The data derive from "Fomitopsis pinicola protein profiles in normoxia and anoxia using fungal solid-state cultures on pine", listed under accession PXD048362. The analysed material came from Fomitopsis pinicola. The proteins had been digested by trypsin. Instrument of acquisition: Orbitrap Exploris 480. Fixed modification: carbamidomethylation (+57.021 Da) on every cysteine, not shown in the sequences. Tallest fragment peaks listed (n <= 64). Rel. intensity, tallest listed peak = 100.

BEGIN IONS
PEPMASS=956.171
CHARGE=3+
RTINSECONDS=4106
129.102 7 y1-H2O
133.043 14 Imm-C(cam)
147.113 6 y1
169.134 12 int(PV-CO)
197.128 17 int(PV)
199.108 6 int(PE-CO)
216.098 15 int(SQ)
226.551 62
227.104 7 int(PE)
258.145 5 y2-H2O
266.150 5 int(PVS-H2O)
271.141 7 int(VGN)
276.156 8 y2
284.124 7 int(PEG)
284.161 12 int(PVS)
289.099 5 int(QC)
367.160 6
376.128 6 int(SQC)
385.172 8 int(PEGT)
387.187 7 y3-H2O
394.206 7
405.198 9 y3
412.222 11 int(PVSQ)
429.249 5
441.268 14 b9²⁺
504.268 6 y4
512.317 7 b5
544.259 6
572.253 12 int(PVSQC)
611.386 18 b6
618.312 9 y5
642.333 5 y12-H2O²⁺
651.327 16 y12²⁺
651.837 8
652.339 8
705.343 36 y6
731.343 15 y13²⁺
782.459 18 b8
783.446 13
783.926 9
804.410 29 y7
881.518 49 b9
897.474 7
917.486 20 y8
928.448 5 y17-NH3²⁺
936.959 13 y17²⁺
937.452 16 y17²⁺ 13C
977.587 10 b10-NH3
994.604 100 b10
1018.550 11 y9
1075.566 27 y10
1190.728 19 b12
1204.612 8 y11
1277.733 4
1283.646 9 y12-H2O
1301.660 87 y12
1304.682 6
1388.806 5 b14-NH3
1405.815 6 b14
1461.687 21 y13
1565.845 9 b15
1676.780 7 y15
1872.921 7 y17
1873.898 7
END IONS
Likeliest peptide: KAQLAVGNVLPVSQCPEGTIVSNVEEK (secure, 99%)
Mods: only the fixed ones; Molecular formula: C123H208N34O42S; Theoretical neutral mass: 2865.4906 Da; Matched intensity: 84%; Bond coverage: 19 of 26; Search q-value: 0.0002; Measured neutral mass: 2865.491 Da